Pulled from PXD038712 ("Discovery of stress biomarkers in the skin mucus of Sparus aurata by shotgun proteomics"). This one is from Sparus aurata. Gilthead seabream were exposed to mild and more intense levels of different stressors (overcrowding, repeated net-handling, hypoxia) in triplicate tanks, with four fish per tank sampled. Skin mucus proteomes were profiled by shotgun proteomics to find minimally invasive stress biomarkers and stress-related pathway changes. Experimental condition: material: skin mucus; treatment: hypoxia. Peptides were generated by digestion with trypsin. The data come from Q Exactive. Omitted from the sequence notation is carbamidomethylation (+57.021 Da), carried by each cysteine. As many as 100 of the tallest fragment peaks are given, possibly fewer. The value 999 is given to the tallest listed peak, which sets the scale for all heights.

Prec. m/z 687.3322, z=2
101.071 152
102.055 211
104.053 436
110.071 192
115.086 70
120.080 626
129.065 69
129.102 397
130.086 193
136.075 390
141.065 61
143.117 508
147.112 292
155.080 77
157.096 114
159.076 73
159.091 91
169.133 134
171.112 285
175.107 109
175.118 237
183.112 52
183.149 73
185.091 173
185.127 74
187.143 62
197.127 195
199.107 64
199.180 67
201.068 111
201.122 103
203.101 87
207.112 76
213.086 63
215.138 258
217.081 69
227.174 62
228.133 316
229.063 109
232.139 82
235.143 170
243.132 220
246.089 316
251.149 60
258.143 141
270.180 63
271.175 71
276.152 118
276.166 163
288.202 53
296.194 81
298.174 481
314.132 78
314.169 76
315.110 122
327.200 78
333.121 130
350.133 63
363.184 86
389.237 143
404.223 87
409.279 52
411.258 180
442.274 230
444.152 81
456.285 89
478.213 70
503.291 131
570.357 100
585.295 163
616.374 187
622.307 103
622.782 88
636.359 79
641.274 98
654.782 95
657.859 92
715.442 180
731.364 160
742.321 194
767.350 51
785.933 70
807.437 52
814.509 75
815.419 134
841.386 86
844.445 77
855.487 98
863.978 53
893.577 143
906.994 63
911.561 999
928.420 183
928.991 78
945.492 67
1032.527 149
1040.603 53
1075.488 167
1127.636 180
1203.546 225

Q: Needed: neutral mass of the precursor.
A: It comes to 1372.650 Da, via (m/z − 1.00728) × 2.

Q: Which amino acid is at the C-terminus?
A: Lysine, i.e. K.

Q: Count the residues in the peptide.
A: Its length is 13 residues.

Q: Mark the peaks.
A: 147.112 y1 +K | 276.152 y2 +E | 363.184 y3 +S | 478.213 y4 +D | 641.274 y5 +Y | 742.321 y6 +T | 841.386 y7 +V | 928.420 y8 +S | 1075.488 y9 +F | 1203.546 y11 +GA | 171.112 b2 +AV | 228.133 b3 +G | 129.102 y1-H2O | 130.086 y1-NH3 | 258.143 y2-H2O | 143.117 a2 | 102.055 immonium E | 120.080 immonium F | 136.075 immonium Y

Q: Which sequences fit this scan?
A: AVGAFSVTYDSEK
Posterior probability: 0.99
Another precursor seems to contribute: MNSEPVVIVSAAR [z=2] - 175.118 y1 | 246.089 b2 | 333.121 b3 | 404.223 y4 | 503.291 y5 | 616.374 y6 | 715.442 y7 | 814.509 y8 | 911.561 y9 | 1040.603 y10 | 1127.636 y11